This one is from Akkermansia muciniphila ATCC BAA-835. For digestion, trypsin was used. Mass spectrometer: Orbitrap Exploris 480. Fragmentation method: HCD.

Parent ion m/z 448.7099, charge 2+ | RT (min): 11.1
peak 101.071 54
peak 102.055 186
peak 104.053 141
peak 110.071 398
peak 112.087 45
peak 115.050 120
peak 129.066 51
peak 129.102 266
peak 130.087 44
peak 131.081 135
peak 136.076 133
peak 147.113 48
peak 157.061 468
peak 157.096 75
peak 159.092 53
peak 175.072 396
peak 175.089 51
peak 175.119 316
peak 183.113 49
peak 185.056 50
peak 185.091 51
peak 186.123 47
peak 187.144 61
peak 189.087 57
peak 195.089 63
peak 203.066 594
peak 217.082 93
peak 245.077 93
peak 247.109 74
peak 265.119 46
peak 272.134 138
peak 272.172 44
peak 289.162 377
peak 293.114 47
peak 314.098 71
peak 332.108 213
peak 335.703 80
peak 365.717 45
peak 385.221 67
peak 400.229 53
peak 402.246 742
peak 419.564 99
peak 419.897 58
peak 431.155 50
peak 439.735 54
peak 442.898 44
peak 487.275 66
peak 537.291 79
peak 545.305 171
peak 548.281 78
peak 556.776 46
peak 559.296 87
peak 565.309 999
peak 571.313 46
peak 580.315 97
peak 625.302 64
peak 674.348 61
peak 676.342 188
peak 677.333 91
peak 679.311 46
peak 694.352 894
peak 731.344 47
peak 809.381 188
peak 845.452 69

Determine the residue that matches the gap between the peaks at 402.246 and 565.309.
The observed gap, 163.063, agrees with the residue mass of tyrosine (Y), 163.063.

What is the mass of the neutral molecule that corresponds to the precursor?
895.405 Da. Working: subtract the proton mass 1.00728 from the m/z, then multiply by 2.

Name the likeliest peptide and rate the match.
SDEYINR, probability 99%

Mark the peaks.
102.055: Imm-E; 112.087: Imm-R-NH3; 136.076: Imm-Y; 175.072: a2; 175.119: y1; 185.056: b2-H2O; 203.066: b2; 217.082: internal-DE-CO; 245.077: internal-DE; 265.119: internal-EY-CO; 272.134: y2-NH3; 289.162: y2; 293.114: internal-EY; 314.098: b3-H2O; 332.108: b3; 385.221: y3-NH3; 402.246: y3; 548.281: y4-NH3; 565.309: y4; 676.342: y5-H2O; 694.352: y5; 809.381: y6

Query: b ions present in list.
b2 and b3.

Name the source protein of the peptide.
Polyphosphate kinase (ppk, B2UQN5), residues 2 to 8.

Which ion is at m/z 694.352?
What appears at m/z 694.352 is y5, namely the last 5 residues (EYINR), charge 1+.